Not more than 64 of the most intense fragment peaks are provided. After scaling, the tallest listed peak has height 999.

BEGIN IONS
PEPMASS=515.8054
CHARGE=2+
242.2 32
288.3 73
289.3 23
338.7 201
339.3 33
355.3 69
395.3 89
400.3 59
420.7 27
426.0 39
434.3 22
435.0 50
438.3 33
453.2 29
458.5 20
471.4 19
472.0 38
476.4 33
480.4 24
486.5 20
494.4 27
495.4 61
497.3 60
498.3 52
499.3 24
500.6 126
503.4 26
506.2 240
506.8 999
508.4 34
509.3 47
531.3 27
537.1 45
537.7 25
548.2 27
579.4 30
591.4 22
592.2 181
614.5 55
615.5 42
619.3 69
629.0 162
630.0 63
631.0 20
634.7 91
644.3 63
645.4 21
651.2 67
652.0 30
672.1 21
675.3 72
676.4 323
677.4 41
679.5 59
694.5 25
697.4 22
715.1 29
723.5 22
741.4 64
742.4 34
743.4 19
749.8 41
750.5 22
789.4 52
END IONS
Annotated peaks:
  395.3 y3 +GYR
  508.4 y4 +L
  579.4 y5 +A
  676.4 y6 +P
  789.4 y7 +I
  242.2 b2 +QL
  355.3 b3 +I
  434.3 b4-H2O
  506.8 precursor-H2O²⁺
  677.4 y6 13C
Interpretation: QLIPALGYR
Confidence in the match: 0.99
Error: -0.8 ppm; Share of listed intensity explained: 37%; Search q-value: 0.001; Order not shown by the fragments: Q1-L2, G7-R9

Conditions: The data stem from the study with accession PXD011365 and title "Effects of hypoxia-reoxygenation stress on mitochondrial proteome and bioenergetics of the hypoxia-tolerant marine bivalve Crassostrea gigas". Species sampled: Magallana gigas. Recorded for this sample: material: gill mitochondria; extract: phosphoprotein-enriched mitochondrial proteins. The protease used was trypsin. Fragment masses are of low resolution, good to about 0.5 m/z.